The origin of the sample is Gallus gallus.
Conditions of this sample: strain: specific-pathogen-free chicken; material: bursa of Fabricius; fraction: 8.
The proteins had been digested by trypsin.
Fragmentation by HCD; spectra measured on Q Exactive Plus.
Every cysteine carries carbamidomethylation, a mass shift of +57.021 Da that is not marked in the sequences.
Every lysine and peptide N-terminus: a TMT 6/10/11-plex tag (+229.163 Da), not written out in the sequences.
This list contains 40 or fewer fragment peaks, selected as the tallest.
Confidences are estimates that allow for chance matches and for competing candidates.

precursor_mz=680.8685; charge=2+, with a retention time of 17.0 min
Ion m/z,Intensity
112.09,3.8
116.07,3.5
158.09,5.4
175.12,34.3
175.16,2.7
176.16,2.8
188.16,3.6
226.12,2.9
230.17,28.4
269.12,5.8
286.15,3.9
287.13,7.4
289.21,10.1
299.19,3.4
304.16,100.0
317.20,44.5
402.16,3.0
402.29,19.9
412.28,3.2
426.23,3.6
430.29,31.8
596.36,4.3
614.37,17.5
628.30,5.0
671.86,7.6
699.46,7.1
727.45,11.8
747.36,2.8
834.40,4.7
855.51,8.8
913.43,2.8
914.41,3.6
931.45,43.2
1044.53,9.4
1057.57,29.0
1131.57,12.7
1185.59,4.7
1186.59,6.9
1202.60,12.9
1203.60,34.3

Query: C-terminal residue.
Arginine, R.

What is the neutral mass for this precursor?
Take the m/z, subtract 1.00728, multiply what remains by 2, and you get 1359.722 Da.

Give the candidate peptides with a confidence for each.
SLPSIQSDER - 99%

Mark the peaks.
175.12: y1
304.16: y2
747.36: y6
834.40: y7
931.45: y8
1044.53: y9
317.20: b1
430.29: b2
614.37: b4
727.45: b5
855.51: b6
1057.57: b8
158.09: y1-NH3
286.15: y2-H2O
287.13: y2-NH3
402.16: y3-NH3
913.43: y8-H2O
914.41: y8-NH3
412.28: b2-H2O
596.36: b4-H2O
289.21: a1
402.29: a2
699.46: a5
671.86: parent-H2O++
426.23: int PSIQ
628.30: int PSIQSD
112.09: imm R-NH3
230.17: tag ion

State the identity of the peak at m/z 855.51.
m/z 855.51 = b6; the first 6 residues (SLPSIQ), charge 1+.

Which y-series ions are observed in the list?
y1, y2, y6, y7, y8 and y9.

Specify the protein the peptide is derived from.
DNA primase large subunit (PRIM2, A0A8V0X537), residues 254 to 263 (shared; other genes: 1).

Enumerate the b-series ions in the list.
b1, b2, b4, b5, b6 and b8.